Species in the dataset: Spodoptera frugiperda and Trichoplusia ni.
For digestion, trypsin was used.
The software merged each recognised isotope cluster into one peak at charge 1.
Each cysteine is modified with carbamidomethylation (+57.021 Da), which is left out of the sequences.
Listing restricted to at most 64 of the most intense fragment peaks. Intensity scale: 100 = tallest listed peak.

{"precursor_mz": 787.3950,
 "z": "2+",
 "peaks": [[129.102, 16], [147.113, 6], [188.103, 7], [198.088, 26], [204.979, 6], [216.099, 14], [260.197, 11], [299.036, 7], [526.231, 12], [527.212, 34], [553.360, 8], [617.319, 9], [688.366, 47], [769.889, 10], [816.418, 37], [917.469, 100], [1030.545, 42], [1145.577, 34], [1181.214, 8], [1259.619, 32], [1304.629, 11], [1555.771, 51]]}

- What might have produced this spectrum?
  QSVNDLTQANNELK
How sure: confident, 99%

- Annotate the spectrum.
  y1	147.113
y2	260.197
y5	617.319
y6	688.366
y7	816.418
y8	917.469
y9	1030.545
y10	1145.577
y11	1259.619
b2	216.099
y1-H2O	129.102
b2-H2O	198.088
b5-H2O	526.231
b5-NH3	527.212
a2	188.103